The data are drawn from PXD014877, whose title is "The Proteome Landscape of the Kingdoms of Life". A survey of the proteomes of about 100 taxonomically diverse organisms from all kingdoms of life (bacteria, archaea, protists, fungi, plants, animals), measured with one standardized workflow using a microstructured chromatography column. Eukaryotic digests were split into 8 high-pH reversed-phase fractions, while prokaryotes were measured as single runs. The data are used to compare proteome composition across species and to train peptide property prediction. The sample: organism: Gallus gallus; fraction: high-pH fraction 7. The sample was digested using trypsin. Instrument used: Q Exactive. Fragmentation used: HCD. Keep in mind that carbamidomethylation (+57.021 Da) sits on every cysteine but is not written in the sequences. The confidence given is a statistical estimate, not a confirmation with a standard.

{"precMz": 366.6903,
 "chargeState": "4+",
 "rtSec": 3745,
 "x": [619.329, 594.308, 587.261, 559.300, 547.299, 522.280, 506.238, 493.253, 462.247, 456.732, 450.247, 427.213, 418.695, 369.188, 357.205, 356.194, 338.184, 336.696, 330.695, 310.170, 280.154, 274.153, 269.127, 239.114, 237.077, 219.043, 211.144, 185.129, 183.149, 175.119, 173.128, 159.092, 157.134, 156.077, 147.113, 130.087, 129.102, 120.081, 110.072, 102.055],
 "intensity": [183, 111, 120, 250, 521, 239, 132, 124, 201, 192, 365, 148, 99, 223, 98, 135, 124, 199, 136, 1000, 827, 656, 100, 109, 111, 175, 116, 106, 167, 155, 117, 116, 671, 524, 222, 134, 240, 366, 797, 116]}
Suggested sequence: ALSSHFQVTHTVH (firm, 99%)
Modified residues: none
Monoisotopic mass: 1462.7317 Da
Mass error: +0.3 ppm
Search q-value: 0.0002
Source protein: Translocase of outer mitochondrial membrane 40 like (TOMM40L, A0A8V1AET8)
Residues: 50-62
Organism: Gallus gallus
Measured neutral mass: 1462.732 Da
Peptide ends: one end was not made by the enzyme
Order not fixed by the main ion series: A1-L2, H5-V8, T11-V12
Explained peaks: 110.072 Imm-H | 157.134 a(2)+ | 156.077 y(1)+ | 120.081 Imm-F | 369.188 y(9)+++ | 427.213 y(11)+++ | 356.194 y(3)+ | 338.184 y(3)-H2O+ | 493.253 y(4)+ | 594.308 y(5)+ | 185.129 b(2)+